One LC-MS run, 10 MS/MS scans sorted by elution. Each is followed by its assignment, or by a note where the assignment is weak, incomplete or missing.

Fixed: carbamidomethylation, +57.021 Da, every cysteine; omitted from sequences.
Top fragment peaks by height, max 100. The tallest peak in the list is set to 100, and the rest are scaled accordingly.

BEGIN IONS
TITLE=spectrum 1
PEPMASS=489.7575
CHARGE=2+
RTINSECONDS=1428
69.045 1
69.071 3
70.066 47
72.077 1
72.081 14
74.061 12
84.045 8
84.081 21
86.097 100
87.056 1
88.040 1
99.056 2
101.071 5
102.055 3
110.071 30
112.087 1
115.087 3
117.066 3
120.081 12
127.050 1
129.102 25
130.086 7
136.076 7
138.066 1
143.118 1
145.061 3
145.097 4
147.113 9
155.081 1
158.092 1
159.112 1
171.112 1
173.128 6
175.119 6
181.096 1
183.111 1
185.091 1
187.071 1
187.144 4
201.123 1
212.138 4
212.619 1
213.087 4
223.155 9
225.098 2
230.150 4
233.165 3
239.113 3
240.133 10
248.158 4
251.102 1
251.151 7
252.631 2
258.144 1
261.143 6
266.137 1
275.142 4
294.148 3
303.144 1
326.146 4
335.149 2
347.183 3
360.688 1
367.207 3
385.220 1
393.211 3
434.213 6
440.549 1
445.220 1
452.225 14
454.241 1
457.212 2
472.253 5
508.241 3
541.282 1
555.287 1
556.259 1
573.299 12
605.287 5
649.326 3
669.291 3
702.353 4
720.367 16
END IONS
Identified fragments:
86.10,imm(L/I)
110.07,imm(H)
129.10,y1-H2O+
84.08,imm(K-NH3)
720.37,y6+
74.06,imm(T)
120.08,imm(F)
573.30,y5+
240.13,b3-H2O+
147.11,y1+
130.09,y1-NH3+
173.13,SI-CO internal
472.25,y4+
702.35,y6-H2O+
248.16,y2+
230.15,a3+
326.15,TSH internal
145.06,b2+
117.07,a2+
239.11,HT internal
367.21,y3-H2O+
225.10,SH internal
555.29,y5-H2O+
258.14,b3+
127.05,b2-H2O+
385.22,y3+
454.24,y4-H2O+
201.12,SI internal
360.69,y6++
183.11,SI-H2O internal
Candidate sequences:
* GSIFTSHTK selected as M+1 [0.99]
Formula: C43H68N12O14
Calculated mass: 976.4978 Da
Intensity explained: 58%
Protein match: Ribosomal protein L2 C-terminal domain-containing protein (PANT1444_LOCUS7450, A0A7S0EFU0)
Residues whose order the peaks leave open: G1-S2

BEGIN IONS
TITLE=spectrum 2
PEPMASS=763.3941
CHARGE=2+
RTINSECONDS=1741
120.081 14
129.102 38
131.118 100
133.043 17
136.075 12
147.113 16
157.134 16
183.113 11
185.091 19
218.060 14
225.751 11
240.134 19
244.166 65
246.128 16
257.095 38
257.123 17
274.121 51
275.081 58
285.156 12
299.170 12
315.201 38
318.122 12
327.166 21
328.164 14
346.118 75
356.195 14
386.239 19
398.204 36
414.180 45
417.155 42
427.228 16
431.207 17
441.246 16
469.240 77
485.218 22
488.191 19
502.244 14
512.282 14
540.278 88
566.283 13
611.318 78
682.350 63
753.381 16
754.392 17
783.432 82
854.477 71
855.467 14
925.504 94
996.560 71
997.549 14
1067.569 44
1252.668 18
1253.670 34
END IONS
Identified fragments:
925.50,y11+
783.43,y9+
469.24,P(ox)AAAAA internal
346.12,CGGA internal
854.48,y10+
996.56,y12+
244.17,y2+
275.08,CGG internal
274.12,b2+
1067.57,y13+
315.20,y3+
129.10,y1-H2O+
398.20,P(ox)AAAA internal
327.17,AAAP(ox) internal
240.13,AAP internal
386.24,y4+
1252.67,y16+
133.04,imm(C(cam))
257.12,GGAA internal
754.39,p-H2O++
147.11,y1+
246.13,a2+
285.16,AAAA internal
Candidate sequences:
* LCGGAAAAAP(ox)AAAAAAPK [0.70]

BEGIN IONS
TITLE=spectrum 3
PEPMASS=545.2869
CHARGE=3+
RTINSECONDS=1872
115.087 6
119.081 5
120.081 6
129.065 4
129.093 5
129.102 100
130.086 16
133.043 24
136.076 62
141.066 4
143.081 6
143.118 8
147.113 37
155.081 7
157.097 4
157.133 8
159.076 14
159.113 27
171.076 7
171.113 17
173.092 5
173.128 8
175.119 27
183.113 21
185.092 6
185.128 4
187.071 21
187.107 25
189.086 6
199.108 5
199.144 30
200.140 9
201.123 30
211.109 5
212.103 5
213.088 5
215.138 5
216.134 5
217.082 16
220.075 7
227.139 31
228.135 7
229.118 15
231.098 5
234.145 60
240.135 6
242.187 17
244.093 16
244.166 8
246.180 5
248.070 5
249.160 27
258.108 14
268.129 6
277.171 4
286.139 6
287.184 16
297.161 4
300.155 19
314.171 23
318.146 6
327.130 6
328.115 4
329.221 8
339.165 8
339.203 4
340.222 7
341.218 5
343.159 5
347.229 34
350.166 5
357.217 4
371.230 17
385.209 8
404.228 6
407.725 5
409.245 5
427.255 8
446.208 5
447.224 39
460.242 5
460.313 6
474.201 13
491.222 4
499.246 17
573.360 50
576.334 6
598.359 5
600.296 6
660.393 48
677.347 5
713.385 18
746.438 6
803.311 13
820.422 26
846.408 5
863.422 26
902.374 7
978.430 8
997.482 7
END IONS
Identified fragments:
129.10,y1-H2O+
234.15,y2+
573.36,y5+
660.39,y6+
147.11,y1+
347.23,y3+
227.14,b4-NH3++
820.42,y7+
133.04,imm(C(cam))
314.17,SP(ox)I internal
713.39,b6+
242.19,b2+
371.23,b3+
287.18,y5++
130.09,y1-NH3+
474.20,CSP(ox)I internal
427.26,SP(ox)II internal
329.22,y3-H2O+
340.22,P(ox)II internal
460.31,y4+
343.16,VQD internal
598.36,b5+
216.13,y2-H2O+
Candidate sequences:
* LKEVQDTCSP(ox)IISK [0.90]
Formula: C69H120N18O25S
Calculated mass: 1632.8393 Da
Intensity explained: 42%
Protein match: Uncharacterized protein (PANT1444_LOCUS8548, A0A7S0EII7)
Residues whose order the peaks leave open: L1-K2, V4-Q5

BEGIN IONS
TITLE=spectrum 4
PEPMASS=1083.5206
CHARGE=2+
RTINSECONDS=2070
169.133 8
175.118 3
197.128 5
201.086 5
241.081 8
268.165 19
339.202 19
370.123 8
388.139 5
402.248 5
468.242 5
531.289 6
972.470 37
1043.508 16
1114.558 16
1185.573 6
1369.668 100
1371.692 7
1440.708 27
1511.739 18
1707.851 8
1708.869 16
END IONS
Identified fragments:
1369.67,y14+
972.47,y9+
1440.71,y15+
339.20,APVA internal
268.17,APV internal
1511.74,y16+
1043.51,y10+
1708.87,y18+ isotope
1114.56,y11+
1707.85,y18+
169.13,PV-CO internal
241.08,b2-H2O+
370.12,b3-H2O+
1185.57,y12+
531.29,y4+
201.09,EA internal
197.13,PV internal
388.14,b3+
402.25,y3+
175.12,y1+
Candidate sequences:
* EEEAPVAAP(ox)AAAAPTGADEQVR [0.75]

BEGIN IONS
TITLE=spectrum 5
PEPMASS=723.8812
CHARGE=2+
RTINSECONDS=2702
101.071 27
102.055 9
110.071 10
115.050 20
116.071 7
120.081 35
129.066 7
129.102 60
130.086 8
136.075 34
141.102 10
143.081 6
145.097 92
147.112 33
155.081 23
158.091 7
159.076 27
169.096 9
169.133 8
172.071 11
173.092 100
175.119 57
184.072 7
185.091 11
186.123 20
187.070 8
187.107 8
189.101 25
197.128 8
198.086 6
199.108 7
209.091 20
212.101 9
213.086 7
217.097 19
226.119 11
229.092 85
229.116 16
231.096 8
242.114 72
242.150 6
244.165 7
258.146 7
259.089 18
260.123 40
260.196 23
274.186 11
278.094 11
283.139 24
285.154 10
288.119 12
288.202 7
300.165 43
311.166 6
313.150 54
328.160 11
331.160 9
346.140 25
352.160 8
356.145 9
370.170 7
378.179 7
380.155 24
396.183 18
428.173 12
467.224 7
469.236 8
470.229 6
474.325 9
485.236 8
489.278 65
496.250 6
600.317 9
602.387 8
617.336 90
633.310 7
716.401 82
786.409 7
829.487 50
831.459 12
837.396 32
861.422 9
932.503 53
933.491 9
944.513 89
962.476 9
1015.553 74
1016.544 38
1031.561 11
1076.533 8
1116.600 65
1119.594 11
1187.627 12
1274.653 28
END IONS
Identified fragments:
229.09,b3+
129.10,y1-H2O+
932.50,y9+
300.17,a4+
147.11,y1+
260.20,y2+
115.05,b2+
831.46,y8+
1031.56,y10+
328.16,b4+
474.33,y4+
602.39,y6+
130.09,y1-NH3+
496.25,b6-H2O+
Candidate sequences:
* GGNVSVTNDGATILK selected as M+1 [0.90]
Formula: C60H104N18O23
Calculated mass: 1444.7522 Da
Intensity explained: 18%
Protein match: CCT-beta (PANT1444_LOCUS19259, A0A7S0NE50)
Residues whose order the peaks leave open: N8-D9, G10-A11, T12-I13

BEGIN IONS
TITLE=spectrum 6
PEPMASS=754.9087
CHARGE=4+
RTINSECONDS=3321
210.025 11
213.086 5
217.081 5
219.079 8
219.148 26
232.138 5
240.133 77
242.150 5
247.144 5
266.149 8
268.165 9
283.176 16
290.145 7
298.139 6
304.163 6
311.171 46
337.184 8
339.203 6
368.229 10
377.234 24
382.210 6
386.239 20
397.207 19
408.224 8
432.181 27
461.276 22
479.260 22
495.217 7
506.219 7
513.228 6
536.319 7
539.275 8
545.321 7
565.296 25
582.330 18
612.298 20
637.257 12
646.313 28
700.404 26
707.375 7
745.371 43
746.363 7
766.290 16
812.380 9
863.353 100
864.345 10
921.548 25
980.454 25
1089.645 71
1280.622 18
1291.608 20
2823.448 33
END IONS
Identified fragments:
240.13,APA internal
1089.65,y12+
311.17,APAA internal
700.40,y16++
980.45,b11+
921.55,y10+
565.30,PAPVAE internal
377.23,y8++
479.26,PAAAPA internal
461.28,y10++
386.24,y4+
612.30,b7+
397.21,VAEP internal
368.23,y4-H2O+
812.38,b9+
268.17,APV internal
337.18,APAP internal
266.15,PAP internal
408.22,PAAAP internal
545.32,y12++
495.22,b6-H2O+
536.32,PAPAAK internal
513.23,b6+
339.20,PAAV internal
298.14,AEP internal
242.15,AAV internal
Candidate sequences:
* SDAPAAVAEPAPVAEVAAPAAAPAPAPAAKPAAK [0.90]
Formula: C135H218N36O42
Calculated mass: 3015.6029 Da
Intensity explained: 53%
Protein match: Uncharacterized protein (PANT1444_LOCUS20830, A0A7S0NFV5)
Termini: one end was not made by the enzyme
Residues whose order the peaks leave open: S1-A6, A8-E9, P10-A11, P12-A18, P19-A22, P23-A24, P25-A26, P27-K30, P31-K34

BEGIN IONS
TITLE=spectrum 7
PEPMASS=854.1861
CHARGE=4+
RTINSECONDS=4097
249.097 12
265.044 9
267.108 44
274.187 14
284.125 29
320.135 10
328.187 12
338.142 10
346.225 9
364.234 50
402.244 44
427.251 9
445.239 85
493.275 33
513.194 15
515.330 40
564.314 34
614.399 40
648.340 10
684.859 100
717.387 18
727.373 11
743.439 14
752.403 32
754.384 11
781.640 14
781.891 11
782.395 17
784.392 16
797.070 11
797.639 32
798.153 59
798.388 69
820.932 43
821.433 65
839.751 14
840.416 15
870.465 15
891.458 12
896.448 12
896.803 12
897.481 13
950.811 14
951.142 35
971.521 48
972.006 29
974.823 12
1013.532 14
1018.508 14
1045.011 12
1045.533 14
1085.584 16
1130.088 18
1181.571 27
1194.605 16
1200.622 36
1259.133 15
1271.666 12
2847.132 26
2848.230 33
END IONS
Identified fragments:
445.24,y5+
821.43,y16++ isotope
364.23,b3+
971.52,y19++
820.93,y16++
951.14,y27+++ isotope
564.31,b5+
493.28,b4+
797.64,y30++++
752.40,y15++
1130.09,y22++
784.39,b7+
1194.61,y23++
870.47,y17++
1259.13,y24++
950.81,y27+++
839.75,y24+++
897.48,b8+
896.45,y26+++
727.37,b6+
338.14,HEA internal
320.14,HEA-H2O internal
346.23,b3-H2O+
Candidate sequences:
* IIHEAYGIEEGLM(ox)TTVHATTATQK(me3)TVDGPSGK [0.30]

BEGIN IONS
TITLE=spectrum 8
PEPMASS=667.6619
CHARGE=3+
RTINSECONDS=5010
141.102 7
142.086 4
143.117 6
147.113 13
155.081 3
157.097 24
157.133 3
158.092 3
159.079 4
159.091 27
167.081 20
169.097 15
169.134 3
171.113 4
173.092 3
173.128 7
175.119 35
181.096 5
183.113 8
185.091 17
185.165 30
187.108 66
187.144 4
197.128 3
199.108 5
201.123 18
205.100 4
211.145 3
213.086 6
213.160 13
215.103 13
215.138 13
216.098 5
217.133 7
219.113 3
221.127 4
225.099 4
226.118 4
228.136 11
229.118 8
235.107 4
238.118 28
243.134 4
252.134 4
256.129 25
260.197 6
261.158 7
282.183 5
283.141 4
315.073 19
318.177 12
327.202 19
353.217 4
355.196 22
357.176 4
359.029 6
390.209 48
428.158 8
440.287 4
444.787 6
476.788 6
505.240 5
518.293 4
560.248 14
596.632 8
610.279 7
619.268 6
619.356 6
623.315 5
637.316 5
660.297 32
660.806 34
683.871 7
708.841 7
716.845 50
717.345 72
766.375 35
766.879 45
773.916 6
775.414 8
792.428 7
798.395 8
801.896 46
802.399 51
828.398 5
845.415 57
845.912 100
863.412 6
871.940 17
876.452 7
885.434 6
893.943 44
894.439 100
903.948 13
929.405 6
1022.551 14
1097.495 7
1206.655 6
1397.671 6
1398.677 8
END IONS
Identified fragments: none
Candidate sequences: no peptide assigned

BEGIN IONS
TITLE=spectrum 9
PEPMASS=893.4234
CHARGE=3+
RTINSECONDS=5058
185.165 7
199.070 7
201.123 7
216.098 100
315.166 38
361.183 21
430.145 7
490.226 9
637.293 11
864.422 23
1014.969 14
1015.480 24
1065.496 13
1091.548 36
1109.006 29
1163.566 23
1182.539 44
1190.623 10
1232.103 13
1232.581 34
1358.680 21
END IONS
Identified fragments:
216.10,b2+
1182.54,y20++
315.17,b3+
1091.55,y9+
1109.01,y19++
864.42,y7+
361.18,y3+
1014.97,y17++
1065.50,y18++
637.29,y5+
1190.62,y10+
490.23,y4+
199.07,b2-NH3+
Candidate sequences:
* SQVFSTYQDNQPAVNIQVFEGER, carrying a sodium ion in place of a proton (+21.982 Da) at an undetermined site [0.90]
Protein match: Uncharacterized protein (PANT1444_LOCUS8548, A0A7S0EII7)

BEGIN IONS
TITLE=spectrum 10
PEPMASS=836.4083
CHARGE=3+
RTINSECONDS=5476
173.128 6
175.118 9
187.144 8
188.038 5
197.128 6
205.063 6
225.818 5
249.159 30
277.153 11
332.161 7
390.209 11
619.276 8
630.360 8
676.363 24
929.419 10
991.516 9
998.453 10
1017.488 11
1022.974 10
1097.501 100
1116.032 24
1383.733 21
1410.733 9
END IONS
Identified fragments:
1097.50,y9+
249.16,a2+
1116.03,y20++
390.21,y3+
277.15,b2+
929.42,y7+
998.45,b9+
1410.73,b13+
175.12,y1+
619.28,y5+
332.16,PAY internal
197.13,VP internal
Candidate sequences:
* YLGETVNQAVITVPAYFNDSQR and a sodium ion in place of a proton (+21.982 Da), position not fixed by the fragments [0.40]

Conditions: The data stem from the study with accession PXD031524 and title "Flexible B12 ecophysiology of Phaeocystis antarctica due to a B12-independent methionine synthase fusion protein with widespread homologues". Material from Phaeocystis antarctica was analysed. The digest was prepared with trypsin. MS/MS acquired on Q Exactive.